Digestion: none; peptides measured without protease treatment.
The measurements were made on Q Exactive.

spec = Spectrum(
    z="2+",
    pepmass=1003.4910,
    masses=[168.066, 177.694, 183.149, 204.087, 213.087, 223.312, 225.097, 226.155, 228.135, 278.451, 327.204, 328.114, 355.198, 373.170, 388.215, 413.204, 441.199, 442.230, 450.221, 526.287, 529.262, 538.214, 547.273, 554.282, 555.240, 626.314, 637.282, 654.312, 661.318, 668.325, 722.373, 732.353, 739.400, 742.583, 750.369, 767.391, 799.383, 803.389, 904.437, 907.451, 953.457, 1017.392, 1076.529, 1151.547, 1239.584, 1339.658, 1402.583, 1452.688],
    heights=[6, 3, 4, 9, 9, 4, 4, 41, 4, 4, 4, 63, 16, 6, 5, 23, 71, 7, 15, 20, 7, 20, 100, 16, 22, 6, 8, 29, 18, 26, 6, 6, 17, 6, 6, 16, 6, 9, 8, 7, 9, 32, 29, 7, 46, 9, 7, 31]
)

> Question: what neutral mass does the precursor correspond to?
2004.967 Da, which is the difference m/z − 1.00728 multiplied by 2.

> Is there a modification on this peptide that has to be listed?
Negative.

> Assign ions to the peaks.
y4 = 450.221, y5 +P = 547.273, y6 +N = 661.318, y7 +A = 732.353, y8 +A = 803.389, y9 +T = 904.437, y11 +AT = 1076.529, y12 +Y = 1239.584, y14 +NV = 1452.688, b4 = 441.199, b5 +I = 554.282, b6 +N = 668.325, b7 +V = 767.391, b17++ = 907.451, y5-H2O = 529.262, b7-NH3 = 750.369, a2 = 183.149, a4 = 413.204, a5 = 526.287, a7 = 739.400, int. PD = 213.087, int. PK = 226.155, int. IN = 228.135, int. INV = 327.204, int. PDD = 328.114, int. PKE = 355.198, int. DINV = 442.230, int. PDDIN = 555.240, int. PDDINV = 654.312

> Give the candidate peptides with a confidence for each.
LPDDINVYATTAANPKESS
Posterior probability: 99%

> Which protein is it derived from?
Legumain (Lgmn, O89017, Mus musculus), residues 200 to 218.

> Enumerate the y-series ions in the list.
y4, y5, y6, y7, y8, y9, y11, y12 and y14.

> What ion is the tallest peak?
At m/z 547.273 the ion is y5, which denotes the last 5 residues (PKESS), charge 1+.

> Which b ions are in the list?
b4, b5, b6, b7 and b17.